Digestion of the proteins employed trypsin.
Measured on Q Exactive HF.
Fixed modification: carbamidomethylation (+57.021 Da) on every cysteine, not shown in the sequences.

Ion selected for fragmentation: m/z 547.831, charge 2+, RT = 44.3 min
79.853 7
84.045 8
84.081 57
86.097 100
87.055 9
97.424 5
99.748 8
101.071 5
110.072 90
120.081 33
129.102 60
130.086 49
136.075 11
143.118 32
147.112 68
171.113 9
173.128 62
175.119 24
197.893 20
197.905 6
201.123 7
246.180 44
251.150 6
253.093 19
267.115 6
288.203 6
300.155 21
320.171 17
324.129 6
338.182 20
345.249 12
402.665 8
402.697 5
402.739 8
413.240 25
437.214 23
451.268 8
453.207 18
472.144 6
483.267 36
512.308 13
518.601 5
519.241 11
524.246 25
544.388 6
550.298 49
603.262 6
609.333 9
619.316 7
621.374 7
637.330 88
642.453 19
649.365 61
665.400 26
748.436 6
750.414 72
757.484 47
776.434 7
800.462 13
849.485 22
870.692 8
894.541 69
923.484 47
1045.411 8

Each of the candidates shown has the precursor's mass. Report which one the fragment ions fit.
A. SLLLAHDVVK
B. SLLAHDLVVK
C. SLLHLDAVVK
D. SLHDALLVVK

D = SLHDALLVVK.

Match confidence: 99%
Identified fragments: 147.11 (y1), 246.18 (y2), 345.25 (y3), 642.45 (y6), 757.48 (y7), 894.54 (y8), 201.12 (b2), 338.18 (b3), 453.21 (b4), 524.25 (b5), 637.33 (b6), 750.41 (b7), 849.49 (b8), 129.10 (y1-H2O), 130.09 (y1-NH3), 320.17 (b3-H2O), 619.32 (b6-H2O), 173.13 (a2), 609.33 (a6), 251.15 (LH internal), 253.09 (HD internal), 324.13 (HDA internal), 413.24 (DALL internal), 437.21 (LHDA internal), 84.08 (imm K-NH3), 86.10 (imm L/I), 110.07 (imm H)
Further peaks fit a co-eluting peptide: AVEETLLYR, 2+, precursor 547.30. Ions: 171.11 (b2), 175.12 (y1), 300.16 (b3), 451.27 (y3), 665.40 (y5), 923.48 (y7)